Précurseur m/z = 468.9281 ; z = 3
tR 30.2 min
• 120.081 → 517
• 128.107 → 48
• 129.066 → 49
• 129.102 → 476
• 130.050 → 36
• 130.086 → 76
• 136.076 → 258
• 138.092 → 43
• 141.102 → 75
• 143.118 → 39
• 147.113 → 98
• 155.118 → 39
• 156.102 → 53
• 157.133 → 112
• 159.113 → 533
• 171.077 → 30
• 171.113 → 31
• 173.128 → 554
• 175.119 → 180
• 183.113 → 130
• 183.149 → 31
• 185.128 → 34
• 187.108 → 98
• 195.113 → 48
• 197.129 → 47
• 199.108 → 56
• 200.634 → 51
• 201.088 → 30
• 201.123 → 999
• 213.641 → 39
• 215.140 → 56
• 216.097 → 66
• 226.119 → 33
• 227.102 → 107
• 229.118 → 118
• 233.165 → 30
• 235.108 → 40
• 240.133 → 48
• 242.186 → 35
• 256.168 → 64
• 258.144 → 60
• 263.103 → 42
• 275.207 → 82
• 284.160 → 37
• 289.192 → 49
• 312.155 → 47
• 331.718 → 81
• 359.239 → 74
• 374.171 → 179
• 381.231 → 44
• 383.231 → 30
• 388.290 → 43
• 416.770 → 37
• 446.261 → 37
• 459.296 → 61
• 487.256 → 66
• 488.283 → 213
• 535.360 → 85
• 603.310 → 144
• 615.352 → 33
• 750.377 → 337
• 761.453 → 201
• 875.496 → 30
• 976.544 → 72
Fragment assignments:
120.081 → immonium F
129.102 → y1-H2O
130.086 → y1-NH3
147.113 → y1
201.123 → a2
229.118 → b2
275.207 → y2
312.155 → b3-H2O
374.171 → internal PEF
381.231 → y6(2+)
388.290 → y3
487.256 → internal PEFI
535.360 → y4
615.352 → internal PEFIK
761.453 → y6
875.496 → y7
976.544 → y8
Candidate: DLTVTNPEFIKK (very high, 98%)
Modified residues: none; Calculated mass: 1403.7660 Da; Backbone bonds with an ion: 8 of 11; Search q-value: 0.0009; Measured neutral mass: 1403.762 Da; Peptide ends: one end was not made by the enzyme; Residues the ladder does not order: D1-L2, T3-V4, P7-E8

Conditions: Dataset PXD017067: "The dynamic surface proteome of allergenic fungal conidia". Sample conditions: organism: Alternaria alternata; material: resting conidia. The sample was digested using trypsin. Acquisition instrument: Q Exactive.